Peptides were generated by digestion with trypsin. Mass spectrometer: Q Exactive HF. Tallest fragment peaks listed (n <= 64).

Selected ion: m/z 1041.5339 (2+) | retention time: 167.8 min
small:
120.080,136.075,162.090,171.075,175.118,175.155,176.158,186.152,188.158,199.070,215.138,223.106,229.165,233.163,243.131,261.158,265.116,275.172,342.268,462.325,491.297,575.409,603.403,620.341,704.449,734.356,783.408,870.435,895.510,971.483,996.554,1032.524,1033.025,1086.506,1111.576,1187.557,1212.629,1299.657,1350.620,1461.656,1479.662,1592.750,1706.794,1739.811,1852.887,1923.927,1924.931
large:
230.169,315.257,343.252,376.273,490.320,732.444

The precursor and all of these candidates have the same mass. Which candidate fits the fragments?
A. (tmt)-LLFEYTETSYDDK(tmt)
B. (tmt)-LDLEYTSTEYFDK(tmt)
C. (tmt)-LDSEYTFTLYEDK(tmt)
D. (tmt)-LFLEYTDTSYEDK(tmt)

The answer is D, (tmt)-LFLEYTDTSYEDK(tmt).

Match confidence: very strong
Peak assignments:
120.080: Imm-F
136.075: Imm-Y
215.138: int LE-CO
230.169: intact tag
233.163: int FL-CO
243.131: int LE
261.158: int FL
265.116: int YT
315.257: a1
343.252: b1
376.273: y1
462.325: a2
490.320: b2
491.297: y2
575.409: a3
603.403: b3
620.341: y3
704.449: a4
732.444: b4
783.408: y4
870.435: y5
895.510: b5
971.483: y6
996.554: b6
1032.524: precursor-H2O^2
1033.025: precursor-NH3^2
1086.506: y7
1111.576: b7
1187.557: y8
1212.629: b8
1299.657: b9
1350.620: y9
1461.656: y10-H2O
1479.662: y10
1592.750: y11
1706.794: b12
1739.811: y12